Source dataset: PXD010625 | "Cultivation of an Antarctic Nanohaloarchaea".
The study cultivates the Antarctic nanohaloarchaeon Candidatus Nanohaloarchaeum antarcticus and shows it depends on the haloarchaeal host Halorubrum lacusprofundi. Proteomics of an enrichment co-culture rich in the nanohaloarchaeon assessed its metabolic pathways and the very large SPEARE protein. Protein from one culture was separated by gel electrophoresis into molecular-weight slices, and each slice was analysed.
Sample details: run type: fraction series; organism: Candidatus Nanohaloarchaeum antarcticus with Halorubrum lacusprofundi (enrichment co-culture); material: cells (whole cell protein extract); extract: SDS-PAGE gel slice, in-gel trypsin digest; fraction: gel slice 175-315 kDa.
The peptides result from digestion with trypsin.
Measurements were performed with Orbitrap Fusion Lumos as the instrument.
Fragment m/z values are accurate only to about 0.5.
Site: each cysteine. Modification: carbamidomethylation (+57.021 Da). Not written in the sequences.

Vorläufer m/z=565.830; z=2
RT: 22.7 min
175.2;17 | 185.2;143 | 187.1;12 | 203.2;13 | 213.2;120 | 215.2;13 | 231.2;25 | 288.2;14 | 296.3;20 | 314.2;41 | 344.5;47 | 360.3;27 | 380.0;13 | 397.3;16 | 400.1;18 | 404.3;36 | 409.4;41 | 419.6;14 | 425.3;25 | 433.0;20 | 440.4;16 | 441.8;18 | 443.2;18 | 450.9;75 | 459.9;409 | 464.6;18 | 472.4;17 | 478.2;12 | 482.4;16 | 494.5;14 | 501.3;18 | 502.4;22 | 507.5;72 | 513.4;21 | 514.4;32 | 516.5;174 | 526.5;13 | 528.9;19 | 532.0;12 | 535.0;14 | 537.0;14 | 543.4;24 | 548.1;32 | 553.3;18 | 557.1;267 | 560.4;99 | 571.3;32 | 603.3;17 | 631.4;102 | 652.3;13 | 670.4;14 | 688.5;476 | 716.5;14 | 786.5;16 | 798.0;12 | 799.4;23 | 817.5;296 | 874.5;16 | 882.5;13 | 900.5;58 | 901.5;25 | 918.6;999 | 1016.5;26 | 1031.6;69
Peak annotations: 918.6 [y9], 688.5 [y7], 459.9 [y9²⁺], 817.5 [y8], 557.1 [precursor-H2O²⁺], 516.5 [y10²⁺], 185.2 [a2], 213.2 [b2], 631.4 [y6], 560.4 [y5], 450.9 [y9-H2O²⁺], 1031.6 [y10], 900.5 [y9-H2O], 314.2 [b3], 409.4 [y8²⁺], 571.3 [b6], 360.3 [y3], 425.3 [b4-H2O], 296.3 [b3-H2O]
Sequence: VLTEGAVTGKR, probability 99%
Formula: C48H87N15O16
Intensity explained: 80%
Cleavages seen: 7 of 10
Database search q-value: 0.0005